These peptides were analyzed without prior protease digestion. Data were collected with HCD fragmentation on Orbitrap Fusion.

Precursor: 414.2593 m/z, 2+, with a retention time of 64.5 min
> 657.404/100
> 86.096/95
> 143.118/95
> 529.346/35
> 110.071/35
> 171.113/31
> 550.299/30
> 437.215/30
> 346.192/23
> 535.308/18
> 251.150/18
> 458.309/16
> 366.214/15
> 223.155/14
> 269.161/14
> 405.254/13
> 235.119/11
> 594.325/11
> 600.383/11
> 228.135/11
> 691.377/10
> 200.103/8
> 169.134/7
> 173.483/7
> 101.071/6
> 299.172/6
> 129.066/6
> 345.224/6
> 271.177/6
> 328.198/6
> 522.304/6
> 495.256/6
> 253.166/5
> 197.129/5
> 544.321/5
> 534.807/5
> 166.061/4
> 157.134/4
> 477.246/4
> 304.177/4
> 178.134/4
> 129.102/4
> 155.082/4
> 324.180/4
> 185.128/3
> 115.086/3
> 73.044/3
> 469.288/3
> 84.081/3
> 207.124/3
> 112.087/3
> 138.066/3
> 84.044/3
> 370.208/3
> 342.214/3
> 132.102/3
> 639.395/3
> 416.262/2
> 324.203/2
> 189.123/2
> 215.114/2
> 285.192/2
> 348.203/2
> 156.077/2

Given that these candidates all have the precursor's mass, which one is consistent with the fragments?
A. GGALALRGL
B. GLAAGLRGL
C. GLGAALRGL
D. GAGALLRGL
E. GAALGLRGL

Answer: C

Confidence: 98%
Fragment matches: 86.096 imm. L/I, 101.071 internal GA-CO, 112.087 imm. R-NH3, 129.066 internal GA, 132.102 y1, 143.118 a2, 157.134 internal AL-CO, 171.113 b2, 185.128 internal AL, 189.123 y2, 200.103 internal GAA, 228.135 b3, 271.177 a4, 299.172 b4, 328.198 y3-NH3, 342.214 a5, 345.224 y3, 370.208 b5, 405.254 prec-H2O++, 458.309 y4, 529.346 y5, 600.383 y6, 639.395 b7, 657.404 y7